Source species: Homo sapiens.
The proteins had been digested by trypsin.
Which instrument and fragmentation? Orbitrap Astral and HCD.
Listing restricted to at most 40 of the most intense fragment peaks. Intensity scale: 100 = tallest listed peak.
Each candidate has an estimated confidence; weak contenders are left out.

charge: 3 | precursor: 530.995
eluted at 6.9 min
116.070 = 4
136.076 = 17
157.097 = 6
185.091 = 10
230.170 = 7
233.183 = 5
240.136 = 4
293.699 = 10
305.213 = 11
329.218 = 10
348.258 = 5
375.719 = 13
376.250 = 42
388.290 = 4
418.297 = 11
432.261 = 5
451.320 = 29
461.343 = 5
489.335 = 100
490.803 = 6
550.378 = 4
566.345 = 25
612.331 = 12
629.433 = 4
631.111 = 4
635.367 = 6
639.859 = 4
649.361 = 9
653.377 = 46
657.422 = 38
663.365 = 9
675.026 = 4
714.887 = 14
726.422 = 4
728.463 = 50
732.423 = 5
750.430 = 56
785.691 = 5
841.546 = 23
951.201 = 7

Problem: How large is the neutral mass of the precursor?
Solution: By the relation M = (m/z − 1.00728) × 3, M is 1589.963 Da.

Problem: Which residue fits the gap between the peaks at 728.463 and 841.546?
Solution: Peak-to-peak difference 113.083; matches leucine or isoleucine (L/I), residue mass 113.084.

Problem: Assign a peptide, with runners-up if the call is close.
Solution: [+304.2071]-AIPAALPSDK[+304.2071]
Match confidence: 0.99

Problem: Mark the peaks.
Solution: 157.097 int(PS-CO) | 185.091 int(PS) | 240.136 int(PAA) | 305.213 whole tag | 348.258 a1 | 375.719 y4^2 | 376.250 b1 | 432.261 y5^2 | 451.320 y1 | 461.343 a2 | 489.335 b2 | 566.345 y2 | 629.433 a4 | 635.367 y3-H2O | 653.377 y3 | 657.422 b4 | 728.463 b5 | 732.423 y4-H2O | 750.430 y4 | 841.546 b6